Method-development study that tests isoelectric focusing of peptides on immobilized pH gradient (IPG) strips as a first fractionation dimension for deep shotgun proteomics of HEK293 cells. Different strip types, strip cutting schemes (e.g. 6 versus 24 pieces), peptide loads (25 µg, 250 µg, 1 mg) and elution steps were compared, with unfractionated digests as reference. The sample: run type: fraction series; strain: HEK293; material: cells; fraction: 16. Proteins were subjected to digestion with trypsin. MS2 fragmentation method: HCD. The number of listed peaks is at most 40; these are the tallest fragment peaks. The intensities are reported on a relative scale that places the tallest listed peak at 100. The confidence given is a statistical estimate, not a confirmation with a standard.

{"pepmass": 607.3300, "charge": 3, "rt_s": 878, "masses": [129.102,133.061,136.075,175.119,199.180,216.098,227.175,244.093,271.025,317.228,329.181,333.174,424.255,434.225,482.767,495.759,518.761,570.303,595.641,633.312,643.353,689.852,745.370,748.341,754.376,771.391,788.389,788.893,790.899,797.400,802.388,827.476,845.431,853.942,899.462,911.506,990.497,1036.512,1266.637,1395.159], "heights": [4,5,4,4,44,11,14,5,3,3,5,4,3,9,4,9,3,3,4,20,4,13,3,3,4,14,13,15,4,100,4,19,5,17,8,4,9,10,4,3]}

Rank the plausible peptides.
LLSQLTQHQSIHTGEK
Chance of being right: 99%

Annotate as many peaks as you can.
797.400,y14^2
199.180,a2
633.312,y11^2
853.942,y15^2
788.893,y14-17^2
227.175,b2
771.391,y7
689.852,y12^2
788.389,y14-18^2
216.098,internal SQ
1036.512,y9
434.225,y4
899.462,y8
845.431,y15-17^2
329.181,internal LSQ
333.174,y3
754.376,y7-17
129.102,y1-18
518.761,y9^2
424.255,b4-18
745.370,y13-17^2

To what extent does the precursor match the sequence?
Error in ppm: +5.1 (calculated m/z 607.3269).

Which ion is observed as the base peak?
That's y14^2 at m/z 797.400, in other words the last 14 residues (SQLTQHQSIHTGEK), charge 2+.

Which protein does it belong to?
Zinc finger protein 14 homolog (ZFP14, Q9HCL3), residues 435 to 450 (other genes whose proteins hold it: 1).

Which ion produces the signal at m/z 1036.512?
At m/z 1036.512: y9, corresponding to the last 9 residues (HQSIHTGEK), charge 1+.